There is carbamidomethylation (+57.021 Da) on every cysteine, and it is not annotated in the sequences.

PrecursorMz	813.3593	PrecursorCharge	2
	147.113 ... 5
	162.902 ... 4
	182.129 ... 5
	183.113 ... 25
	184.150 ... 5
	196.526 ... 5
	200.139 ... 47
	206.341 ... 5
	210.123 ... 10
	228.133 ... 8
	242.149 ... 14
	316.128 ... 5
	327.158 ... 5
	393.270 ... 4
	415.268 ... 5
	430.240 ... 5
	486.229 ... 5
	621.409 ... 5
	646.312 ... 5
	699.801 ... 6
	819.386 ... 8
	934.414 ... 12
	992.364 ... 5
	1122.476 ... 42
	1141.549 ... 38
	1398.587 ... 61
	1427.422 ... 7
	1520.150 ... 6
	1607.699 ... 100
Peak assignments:
y1 147.11
a2 200.14
b2-H2O 210.12
b2 228.13
y11^2 699.80
y6 819.39
y7 934.41
y9 1122.48
y11 1398.59
Best match: QVFEGMDEEEREK
Confidence in the match: high
Modifications: none
Molecular formula: C67H104N18O27S
Calculated monoisotopic mass: 1624.7039 Da
Mass error: +0.1 ppm
Backbone bonds with an ion: 5 of 12
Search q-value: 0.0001
Protein match: Bms1-type G domain-containing protein (CELE_Y61A9LA.10, Q9N306)
Position in protein: 638-650
Protein's organism: Caenorhabditis elegans
Stretches of unproven order: Q1-V2, F3-E4, G5-M6, E8-E12

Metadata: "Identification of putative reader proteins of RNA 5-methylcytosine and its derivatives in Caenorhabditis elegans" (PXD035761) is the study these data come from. The sample analysed here came from Caenorhabditis elegans. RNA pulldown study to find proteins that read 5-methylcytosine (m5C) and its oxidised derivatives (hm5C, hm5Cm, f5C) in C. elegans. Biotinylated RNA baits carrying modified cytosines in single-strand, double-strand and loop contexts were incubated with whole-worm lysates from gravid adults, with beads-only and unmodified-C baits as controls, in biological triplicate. Sample details: material: whole worm lysate, RNA bait pulldown; time: gravid adult; medium: NGM plates with E. coli HB101. enzyme=trypsin. What were the spectra measured on? Q Exactive. Fragment m/z values are singly charged equivalents where a charge could be assigned, and as recorded otherwise.